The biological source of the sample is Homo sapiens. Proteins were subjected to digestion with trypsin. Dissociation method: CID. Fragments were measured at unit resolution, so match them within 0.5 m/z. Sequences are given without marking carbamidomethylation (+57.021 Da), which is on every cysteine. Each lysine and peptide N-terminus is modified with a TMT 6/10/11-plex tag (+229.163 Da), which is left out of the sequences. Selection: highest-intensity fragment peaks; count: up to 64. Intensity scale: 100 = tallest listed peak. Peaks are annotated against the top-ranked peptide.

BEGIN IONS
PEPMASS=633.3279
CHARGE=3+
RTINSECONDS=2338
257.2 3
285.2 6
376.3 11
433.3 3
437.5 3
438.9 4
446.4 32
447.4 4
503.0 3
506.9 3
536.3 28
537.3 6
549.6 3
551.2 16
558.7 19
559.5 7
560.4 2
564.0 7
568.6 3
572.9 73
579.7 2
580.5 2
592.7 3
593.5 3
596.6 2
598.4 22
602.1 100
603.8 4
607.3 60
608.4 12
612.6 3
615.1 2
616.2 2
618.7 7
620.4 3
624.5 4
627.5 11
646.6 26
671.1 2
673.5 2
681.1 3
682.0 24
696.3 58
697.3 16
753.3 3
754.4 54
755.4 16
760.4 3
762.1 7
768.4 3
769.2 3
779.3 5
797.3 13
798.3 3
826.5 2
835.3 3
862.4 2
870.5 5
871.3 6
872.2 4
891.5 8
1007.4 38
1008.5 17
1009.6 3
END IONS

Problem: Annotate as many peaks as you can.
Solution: 376.3 (y_1), 446.4 (y_5²⁺), 536.3 (y_2), 537.3 (y_2 isotope), 551.2 (y_7²⁺), 572.9 (b_8²⁺), 602.1 (y_8²⁺), 607.3 (y_3), 608.4 (y_3 isotope), 627.5 (p-H2O³⁺), 646.6 (b_9²⁺), 682.0 (b_10²⁺), 696.3 (b_4), 697.3 (b_4 isotope), 754.4 (y_4), 755.4 (y_4 isotope), 797.3 (b_5), 798.3 (b_5 isotope), 891.5 (y_5), 1007.4 (b_7), 1008.5 (b_7 isotope)

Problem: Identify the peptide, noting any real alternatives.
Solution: MGYDTPLHFACK
Chance of being right: 99%

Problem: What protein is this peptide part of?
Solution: Ankyrin repeat and LEM domain-containing protein 2 (ANKLE2, Q86XL3), residues 410 to 421.

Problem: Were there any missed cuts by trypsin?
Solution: The peptide contains none.